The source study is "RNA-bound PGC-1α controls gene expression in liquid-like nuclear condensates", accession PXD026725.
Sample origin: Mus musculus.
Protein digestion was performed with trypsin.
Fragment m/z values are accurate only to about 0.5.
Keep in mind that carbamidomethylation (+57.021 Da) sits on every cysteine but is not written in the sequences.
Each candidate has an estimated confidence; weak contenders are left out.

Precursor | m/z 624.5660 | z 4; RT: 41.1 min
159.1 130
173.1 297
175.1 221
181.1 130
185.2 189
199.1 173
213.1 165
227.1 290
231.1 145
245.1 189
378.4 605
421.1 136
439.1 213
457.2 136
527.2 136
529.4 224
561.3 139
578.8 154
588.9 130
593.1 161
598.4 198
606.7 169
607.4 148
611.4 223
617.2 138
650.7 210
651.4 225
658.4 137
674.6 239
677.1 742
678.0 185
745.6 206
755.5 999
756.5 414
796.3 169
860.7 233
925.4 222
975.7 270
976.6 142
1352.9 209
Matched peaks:
immonium W 159.1
y1 175.1
b2-H2O 227.1
b2 245.1
y6++ 378.4
b4-H2O 457.2
y4 529.4
y9++ 578.8
y15+++ 617.2
y5 658.4
y17+++ 674.6
y11++ 677.1
y12++ 745.6
y6 755.5
y6 13C 756.5
y13++ 796.3
y14++ 860.7
y15++ 925.4
y16++ 975.7
y11 1352.9
Rank 1: EDETATEETHPVSWKPEIIKR
Reliability: near certain
PTMs: none; Intensity explained: 63%; Bond coverage: 13 of 20; Protein: Pleiotropic regulator 1 (Plrg1, Q922V4); Taxon: Mus musculus